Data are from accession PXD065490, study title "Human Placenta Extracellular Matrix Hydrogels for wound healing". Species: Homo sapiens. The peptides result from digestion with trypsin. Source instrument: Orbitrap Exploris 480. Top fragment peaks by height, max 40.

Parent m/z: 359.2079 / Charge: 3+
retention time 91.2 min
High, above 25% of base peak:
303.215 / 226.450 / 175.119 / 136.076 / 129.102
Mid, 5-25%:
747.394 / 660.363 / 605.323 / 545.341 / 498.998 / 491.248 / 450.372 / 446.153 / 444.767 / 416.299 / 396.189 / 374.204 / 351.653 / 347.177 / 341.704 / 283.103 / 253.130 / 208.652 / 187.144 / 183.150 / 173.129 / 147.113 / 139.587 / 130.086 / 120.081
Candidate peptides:
  KVTSEDLKR (near certain, 99%)
Modifications: none
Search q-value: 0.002
From protein: Interleukin-1 receptor accessory protein (IL1RAP, Q9NPH3)
Location: 320-328
Taxon: Homo sapiens
Measured neutral mass: 1074.602 Da
Residues the ladder does not order: K1-T3, E5-D6
Marked peaks: 175.119: y1 | 303.215: y2 | 208.652: y3 2+ | 416.299: y3 | 747.394: y6 | 660.363: y5 | 374.204: y6 2+